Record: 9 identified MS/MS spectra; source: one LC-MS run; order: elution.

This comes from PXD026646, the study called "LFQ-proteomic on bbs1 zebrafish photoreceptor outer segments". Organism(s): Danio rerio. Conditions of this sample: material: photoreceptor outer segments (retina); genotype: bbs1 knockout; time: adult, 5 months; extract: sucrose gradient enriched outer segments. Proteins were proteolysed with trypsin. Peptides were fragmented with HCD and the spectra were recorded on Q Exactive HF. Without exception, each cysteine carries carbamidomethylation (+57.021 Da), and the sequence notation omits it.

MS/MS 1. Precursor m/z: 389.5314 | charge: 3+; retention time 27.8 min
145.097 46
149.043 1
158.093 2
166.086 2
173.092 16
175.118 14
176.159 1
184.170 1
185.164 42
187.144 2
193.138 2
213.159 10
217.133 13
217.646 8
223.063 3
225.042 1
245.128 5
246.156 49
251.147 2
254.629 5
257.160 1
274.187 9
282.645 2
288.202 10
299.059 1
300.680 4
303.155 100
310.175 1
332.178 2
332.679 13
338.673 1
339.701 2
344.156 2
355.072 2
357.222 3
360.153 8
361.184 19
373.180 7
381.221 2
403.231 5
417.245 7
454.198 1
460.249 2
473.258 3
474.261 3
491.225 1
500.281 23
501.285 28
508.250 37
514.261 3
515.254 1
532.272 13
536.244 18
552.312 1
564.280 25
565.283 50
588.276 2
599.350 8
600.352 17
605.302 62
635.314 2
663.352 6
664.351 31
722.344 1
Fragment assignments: 175.118 = y1+ +R, 274.187 = y2+ +V, 403.231 = y3+ +E, 532.272 = y4+ +E, 373.180 = b3+ +TRD, 536.244 = b4+ +Y, 635.314 = b5+ +V, 158.093 = y1-NH3+, 257.160 = y2-NH3+, 514.261 = y4-H2O+, 508.250 = a4+
Assignment: TRDYVEEVR (0.90)
Monoisotopic mass: 1165.5728 Da
Precursor mass error: -0.3 ppm
Share of listed intensity explained: 14%
Backbone bonds with an ion: 6 of 8
Neutral mass: 1165.572 Da

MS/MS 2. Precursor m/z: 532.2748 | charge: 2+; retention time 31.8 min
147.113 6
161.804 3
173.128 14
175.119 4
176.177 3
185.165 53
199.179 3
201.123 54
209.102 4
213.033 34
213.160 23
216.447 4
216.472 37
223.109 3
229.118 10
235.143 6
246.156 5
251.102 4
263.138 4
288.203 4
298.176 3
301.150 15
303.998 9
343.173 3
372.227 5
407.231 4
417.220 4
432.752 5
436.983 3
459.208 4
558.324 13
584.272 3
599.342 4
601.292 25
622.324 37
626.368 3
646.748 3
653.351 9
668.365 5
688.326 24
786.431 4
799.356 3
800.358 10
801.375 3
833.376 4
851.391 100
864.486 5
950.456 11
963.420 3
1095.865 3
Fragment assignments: 175.119 = y1+ +R, 246.156 = y2+ +A, 601.292 = y5+ +PEE, 301.150 = y5++, 688.326 = y6+ +S, 851.391 = y7+ +Y, 950.456 = y8+ +V, 213.160 = b2+ +IV, 584.272 = y5-NH3+, 833.376 = y7-H2O+, 185.165 = a2+, 223.109 = YS-CO internal, 235.143 = VY-CO internal, 251.102 = YS internal, 263.138 = VY internal
Assignment: IVYSPEEAR (0.99)
Monoisotopic mass: 1062.5346 Da
Precursor mass error: +0.4 ppm
Share of listed intensity explained: 47%
Backbone bonds with an ion: 6 of 8
Neutral mass: 1062.535 Da

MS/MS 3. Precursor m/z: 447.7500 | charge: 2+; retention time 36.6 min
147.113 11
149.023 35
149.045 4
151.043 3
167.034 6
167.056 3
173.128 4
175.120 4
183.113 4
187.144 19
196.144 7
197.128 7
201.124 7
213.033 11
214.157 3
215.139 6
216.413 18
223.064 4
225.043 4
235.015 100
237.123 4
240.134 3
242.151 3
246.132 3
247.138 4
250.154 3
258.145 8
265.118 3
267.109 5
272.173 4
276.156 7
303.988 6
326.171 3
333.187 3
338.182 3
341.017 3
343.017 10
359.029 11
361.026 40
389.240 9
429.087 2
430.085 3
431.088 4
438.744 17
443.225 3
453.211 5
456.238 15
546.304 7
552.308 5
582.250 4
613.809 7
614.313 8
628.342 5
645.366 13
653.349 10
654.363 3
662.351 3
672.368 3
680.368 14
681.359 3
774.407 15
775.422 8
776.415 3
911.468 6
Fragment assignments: 147.113 = y1+ +K, 276.156 = y2+ +E, 389.240 = y3+ +L, 552.308 = y4+ +Y, 653.349 = y5+ +T, 242.151 = b2+ +QL, 258.145 = y2-H2O+, 326.171 = b3-NH3+, 214.157 = a2+, 438.744 = prec-H2O++
Assignment: QLTYLEK (0.90)
Monoisotopic mass: 893.4858 Da
Precursor mass error: -0.4 ppm
Share of listed intensity explained: 14%
Backbone bonds with an ion: 5 of 6
Neutral mass: 893.485 Da
Likely interfering peptide: IDSIHEVVNTGR/3 at m/z 447.24, with 175.120 = y1+, 333.187 = y3+, 546.304 = y5+, 645.366 = y6+, 774.407 = y7+, 911.468 = y8+

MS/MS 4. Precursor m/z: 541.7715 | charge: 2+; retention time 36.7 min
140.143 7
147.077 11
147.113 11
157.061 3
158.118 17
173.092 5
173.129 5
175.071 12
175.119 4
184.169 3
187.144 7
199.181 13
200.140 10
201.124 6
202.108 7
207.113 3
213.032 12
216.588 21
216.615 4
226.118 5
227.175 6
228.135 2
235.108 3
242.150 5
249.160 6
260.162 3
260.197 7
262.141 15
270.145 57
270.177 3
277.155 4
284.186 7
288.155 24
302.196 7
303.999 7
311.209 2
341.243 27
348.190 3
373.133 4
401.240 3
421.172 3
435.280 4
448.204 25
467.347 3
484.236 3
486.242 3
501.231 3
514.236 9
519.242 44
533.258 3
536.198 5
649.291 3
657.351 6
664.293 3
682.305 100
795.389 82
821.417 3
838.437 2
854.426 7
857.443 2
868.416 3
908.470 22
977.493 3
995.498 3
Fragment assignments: 147.113 = y1+ +K, 262.141 = y2+ +D, 448.204 = y4+ +GE, 519.242 = y5+ +A, 682.305 = y6+ +Y, 795.389 = y7+ +L, 908.470 = y8+ +I, 995.498 = y9+ +S, 175.071 = b2+ +SS, 288.155 = b3+ +I, 401.240 = b4+ +L, 501.231 = y5-H2O+, 664.293 = y6-H2O+, 977.493 = y9-H2O+, 157.061 = b2-H2O+, 270.145 = b3-H2O+, 147.077 = a2+, 260.162 = a3+, 533.258 = prec-NH3++, 173.129 = SI-CO internal, 199.181 = IL-CO internal, 201.124 = SI internal, 207.113 = YA-CO internal, 227.175 = IL internal, 235.108 = YA internal, 249.160 = LY-CO internal, 277.155 = LY internal, 348.190 = LYA internal, 373.133 = AGED internal, 421.172 = YAGE internal
Assignment: SSILYAGEDK (0.99)
Monoisotopic mass: 1081.5292 Da
Precursor mass error: -0.7 ppm
Share of listed intensity explained: 69%
Backbone bonds with an ion: 8 of 9
Neutral mass: 1081.528 Da

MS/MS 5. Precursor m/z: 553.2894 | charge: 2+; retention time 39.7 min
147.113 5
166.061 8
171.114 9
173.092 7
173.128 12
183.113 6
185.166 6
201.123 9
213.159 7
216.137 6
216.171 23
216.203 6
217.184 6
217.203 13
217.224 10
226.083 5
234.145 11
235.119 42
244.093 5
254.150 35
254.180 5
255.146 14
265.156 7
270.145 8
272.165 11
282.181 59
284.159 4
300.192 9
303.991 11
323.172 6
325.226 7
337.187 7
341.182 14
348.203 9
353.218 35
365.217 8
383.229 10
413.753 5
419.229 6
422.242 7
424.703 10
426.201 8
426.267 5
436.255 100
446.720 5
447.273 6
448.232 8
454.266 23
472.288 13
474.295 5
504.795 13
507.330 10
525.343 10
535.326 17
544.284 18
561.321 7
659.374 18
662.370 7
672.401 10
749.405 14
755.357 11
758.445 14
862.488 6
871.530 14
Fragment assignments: 147.113 = y1+ +K, 234.145 = y2+ +S, 448.232 = y4+ +DV, 561.321 = y5+ +L, 662.370 = y6+ +T, 749.405 = y7+ +S, 862.488 = y8+ +L, 244.093 = b2+ +QD, 216.137 = y2-H2O+, 272.165 = y5-H2O++, 323.172 = y6-NH3++, 226.083 = b2-H2O+, 426.201 = b4-H2O+, 755.357 = b7-H2O+, 544.284 = prec-H2O++
Assignment: QDLSTLDVSK (0.99)
Monoisotopic mass: 1104.5663 Da
Precursor mass error: -1.8 ppm
Share of listed intensity explained: 16%
Backbone bonds with an ion: 7 of 9
Neutral mass: 1104.564 Da

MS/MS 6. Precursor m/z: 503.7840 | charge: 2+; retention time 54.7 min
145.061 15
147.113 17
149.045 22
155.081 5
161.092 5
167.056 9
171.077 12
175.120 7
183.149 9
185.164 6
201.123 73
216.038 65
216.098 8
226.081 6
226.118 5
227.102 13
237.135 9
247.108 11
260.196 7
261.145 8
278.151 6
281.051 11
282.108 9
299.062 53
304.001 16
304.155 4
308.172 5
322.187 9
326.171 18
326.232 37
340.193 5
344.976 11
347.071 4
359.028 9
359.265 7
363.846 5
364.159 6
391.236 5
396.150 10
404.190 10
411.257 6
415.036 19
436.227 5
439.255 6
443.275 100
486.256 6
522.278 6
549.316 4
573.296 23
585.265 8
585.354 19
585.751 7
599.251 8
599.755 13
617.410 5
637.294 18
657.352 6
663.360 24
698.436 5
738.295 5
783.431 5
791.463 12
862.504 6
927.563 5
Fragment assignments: 147.113 = y1+ +K, 278.151 = y2+ +M, 391.236 = y3+ +I, 617.410 = y5+ +II, 791.463 = y7+ +SS, 862.504 = y8+ +A, 145.061 = b2+ +SG, 216.098 = b3+ +A
Assignment: SGASSIIIMK (0.90)
Monoisotopic mass: 1005.5529 Da
Precursor mass error: +0.6 ppm
Share of listed intensity explained: 9%
Backbone bonds with an ion: 6 of 9
Neutral mass: 1005.553 Da

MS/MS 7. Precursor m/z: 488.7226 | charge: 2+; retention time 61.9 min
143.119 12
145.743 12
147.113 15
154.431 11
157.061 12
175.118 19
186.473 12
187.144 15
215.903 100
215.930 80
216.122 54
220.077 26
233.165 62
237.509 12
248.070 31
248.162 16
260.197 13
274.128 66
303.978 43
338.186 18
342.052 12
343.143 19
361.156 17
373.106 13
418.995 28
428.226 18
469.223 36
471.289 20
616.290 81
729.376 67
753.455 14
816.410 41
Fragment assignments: 175.118 = y1+ +R, 338.186 = y2+ +Y, 469.223 = y3+ +M, 616.290 = y4+ +F, 729.376 = y5+ +L, 816.410 = y6+ +S, 248.070 = b2+ +CS, 361.156 = b3+ +L, 343.143 = b3-H2O+, 220.077 = a2+
Assignment: CSLFMYR (0.99)
Monoisotopic mass: 975.4306 Da
Precursor mass error: +0.0 ppm
Share of listed intensity explained: 36%
Backbone bonds with an ion: 6 of 6
Neutral mass: 975.431 Da

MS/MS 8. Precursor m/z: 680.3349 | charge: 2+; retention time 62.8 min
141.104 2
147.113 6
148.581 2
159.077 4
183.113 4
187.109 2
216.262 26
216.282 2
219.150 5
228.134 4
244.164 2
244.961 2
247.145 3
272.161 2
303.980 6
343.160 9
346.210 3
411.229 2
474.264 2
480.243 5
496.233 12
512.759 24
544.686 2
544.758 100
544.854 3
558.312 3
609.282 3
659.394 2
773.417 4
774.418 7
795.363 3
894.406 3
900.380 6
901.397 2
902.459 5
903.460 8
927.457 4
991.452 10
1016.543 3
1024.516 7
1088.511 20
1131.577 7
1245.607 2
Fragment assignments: 147.113 = y1+ +K, 894.406 = y7+, 991.452 = y8+ +P, 496.233 = y8++, 1088.511 = y9+ +P, 544.758 = y9++, 159.077 = b2+ +SA, 272.161 = b3+ +I, 927.457 = y8-CH4SO+, 1024.516 = y9-CH4SO+, 512.759 = y9-CH4SO++, 244.164 = a3+, 480.243 = PPAVD internal
Assignment: SAIPPAVDEWM(ox)K (0.90)
Monoisotopic mass: 1358.6540 Da
Precursor mass error: +0.9 ppm
Share of listed intensity explained: 60%
Backbone bonds with an ion: 5 of 11
Neutral mass: 1358.655 Da
Likely interfering peptide: LNDLEDALQQAK/2 at m/z 679.35, with 228.134 = b2+, 343.160 = b3+, 346.210 = y3+, 773.417 = y7+, 902.459 = y8+

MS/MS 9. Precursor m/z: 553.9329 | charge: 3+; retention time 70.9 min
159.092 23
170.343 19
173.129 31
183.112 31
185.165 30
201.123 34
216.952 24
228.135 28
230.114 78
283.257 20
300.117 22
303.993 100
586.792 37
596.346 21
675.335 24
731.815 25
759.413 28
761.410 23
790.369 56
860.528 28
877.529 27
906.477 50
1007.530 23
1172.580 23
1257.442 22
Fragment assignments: 675.335 = y5+, 790.369 = y6+ +D, 1172.580 = y9+ +PWV, 586.792 = y9++, 228.135 = b2+ +LN, 159.092 = imm(W)
Assignment: LNMEPWVDEHYVK (0.90)
Monoisotopic mass: 1658.7763 Da
Precursor mass error: +0.4 ppm
Share of listed intensity explained: 23%
Backbone bonds with an ion: 4 of 12
Neutral mass: 1658.777 Da